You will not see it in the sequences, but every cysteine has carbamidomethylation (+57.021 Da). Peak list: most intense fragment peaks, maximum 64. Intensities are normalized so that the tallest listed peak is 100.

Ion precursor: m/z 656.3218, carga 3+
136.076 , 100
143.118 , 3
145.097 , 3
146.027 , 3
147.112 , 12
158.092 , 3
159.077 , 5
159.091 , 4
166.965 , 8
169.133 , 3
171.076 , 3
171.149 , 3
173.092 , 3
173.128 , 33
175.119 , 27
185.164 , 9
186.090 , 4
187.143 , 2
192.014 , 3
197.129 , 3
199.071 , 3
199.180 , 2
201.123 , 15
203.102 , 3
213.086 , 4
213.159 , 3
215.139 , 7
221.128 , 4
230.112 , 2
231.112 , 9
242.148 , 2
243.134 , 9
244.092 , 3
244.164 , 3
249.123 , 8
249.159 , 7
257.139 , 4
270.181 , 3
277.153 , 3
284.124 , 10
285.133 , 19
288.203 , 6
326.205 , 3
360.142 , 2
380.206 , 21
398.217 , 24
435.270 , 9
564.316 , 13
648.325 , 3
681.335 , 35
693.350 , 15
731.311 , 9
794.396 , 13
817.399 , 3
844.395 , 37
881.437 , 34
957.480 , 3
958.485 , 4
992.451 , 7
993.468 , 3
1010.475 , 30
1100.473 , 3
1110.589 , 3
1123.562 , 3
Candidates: {"HFIPADYLESTEEFIR": 0.99}
Elemental formula: C91H131N21O28; Monoisotopic mass: 1965.9472 Da; Source protein: Sorbin and SH3 domain-containing protein 1 (SORBS1, Q9BX66); Residues: 716-731; Order taken from the database: H1-F2, P4-D6
Fragment assignments: imm(Y) 136.08, y1-NH3 158.09, y1 175.12, internal-LE-CO 215.14, internal-LE 243.13, internal-YL-CO 249.16, a2 257.14, internal-YL 277.15, internal-PAD 284.12, b2 285.13, y2 288.20, internal-TEE 360.14, b3-H2O 380.21, b3 398.22, y3 435.27, y4 564.32, b6 681.34, y5 693.35, y6 794.40, b7 844.40, y7 881.44, b8 957.48, b8 13C 958.49, y8 1010.48, y9 1123.56

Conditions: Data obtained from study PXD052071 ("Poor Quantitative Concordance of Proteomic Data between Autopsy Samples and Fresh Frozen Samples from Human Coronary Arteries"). The biological material was derived from Homo sapiens. The digest was prepared with trypsin. Peptides were fragmented with HCD and the spectra were recorded on Q Exactive HF.